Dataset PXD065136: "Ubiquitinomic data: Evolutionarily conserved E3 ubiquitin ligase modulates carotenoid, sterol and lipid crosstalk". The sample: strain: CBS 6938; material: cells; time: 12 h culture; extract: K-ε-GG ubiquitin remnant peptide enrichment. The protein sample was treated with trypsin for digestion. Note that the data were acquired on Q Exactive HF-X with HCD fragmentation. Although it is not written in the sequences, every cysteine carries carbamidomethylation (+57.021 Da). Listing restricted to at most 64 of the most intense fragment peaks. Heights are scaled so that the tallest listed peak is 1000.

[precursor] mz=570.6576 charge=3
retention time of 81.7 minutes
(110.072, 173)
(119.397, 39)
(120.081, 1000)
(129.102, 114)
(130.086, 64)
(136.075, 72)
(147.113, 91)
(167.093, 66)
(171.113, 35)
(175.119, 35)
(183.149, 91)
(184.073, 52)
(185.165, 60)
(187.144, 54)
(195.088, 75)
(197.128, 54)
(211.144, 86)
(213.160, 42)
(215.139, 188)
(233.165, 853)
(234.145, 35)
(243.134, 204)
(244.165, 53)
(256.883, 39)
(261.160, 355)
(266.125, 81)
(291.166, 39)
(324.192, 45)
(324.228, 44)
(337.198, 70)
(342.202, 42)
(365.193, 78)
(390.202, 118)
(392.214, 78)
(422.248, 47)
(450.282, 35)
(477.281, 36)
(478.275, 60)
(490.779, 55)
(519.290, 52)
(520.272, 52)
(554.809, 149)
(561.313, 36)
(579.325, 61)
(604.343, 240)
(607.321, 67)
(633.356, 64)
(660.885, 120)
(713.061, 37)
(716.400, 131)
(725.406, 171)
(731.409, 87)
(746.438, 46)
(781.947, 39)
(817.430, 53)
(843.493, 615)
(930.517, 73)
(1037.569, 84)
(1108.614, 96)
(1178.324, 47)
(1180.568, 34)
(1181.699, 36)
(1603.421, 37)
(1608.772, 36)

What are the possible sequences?
1. FLEIVAGHPLLQTGSK | 99%

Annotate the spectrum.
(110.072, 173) [imm. H]
(119.397, 39) [n/a]
(120.081, 1000) [imm. F]
(129.102, 114) [y1-H2O]
(130.086, 64) [y1-NH3]
(136.075, 72) [n/a]
(147.113, 91) [y1]
(167.093, 66) [internal-GH-CO]
(171.113, 35) [internal-VA]
(175.119, 35) [n/a]
(183.149, 91) [internal-PL-CO]
(184.073, 52) [n/a]
(185.165, 60) [internal-IV-CO]
(187.144, 54) [n/a]
(195.088, 75) [internal-GH]
(197.128, 54) [n/a]
(211.144, 86) [internal-PL]
(213.160, 42) [internal-IV]
(215.139, 188) [internal-LE-CO]
(233.165, 853) [a2]
(234.145, 35) [y2]
(243.134, 204) [internal-LE]
(244.165, 53) [n/a]
(256.883, 39) [n/a]
(261.160, 355) [b2]
(266.125, 81) [internal-AGH]
(291.166, 39) [y3]
(324.192, 45) [internal-EIV-H2O]
(324.228, 44) [internal-PLL]
(337.198, 70) [n/a]
(342.202, 42) [internal-EIV]
(365.193, 78) [internal-VAGH]
(390.202, 118) [b3]
(392.214, 78) [y4]
(422.248, 47) [y8++]
(450.282, 35) [n/a]
(477.281, 36) [n/a]
(478.275, 60) [n/a]
(490.779, 55) [y9++]
(519.290, 52) [y10++]
(520.272, 52) [y5]
(554.809, 149) [y11++]
(561.313, 36) [n/a]
(579.325, 61) [n/a]
(604.343, 240) [y12++]
(607.321, 67) [n/a]
(633.356, 64) [y6]
(660.885, 120) [y13++]
(713.061, 37) [n/a]
(716.400, 131) [y14-H2O++]
(725.406, 171) [y14++]
(731.409, 87) [n/a]
(746.438, 46) [y7]
(781.947, 39) [y15++]
(817.430, 53) [n/a]
(843.493, 615) [y8]
(930.517, 73) [n/a]
(1037.569, 84) [y10]
(1108.614, 96) [y11]
(1178.324, 47) [n/a]
(1180.568, 34) [n/a]
(1181.699, 36) [n/a]
(1603.421, 37) [n/a]
(1608.772, 36) [n/a]

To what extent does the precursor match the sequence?
A theoretical m/z of 570.6577 puts the error at -0.1 ppm.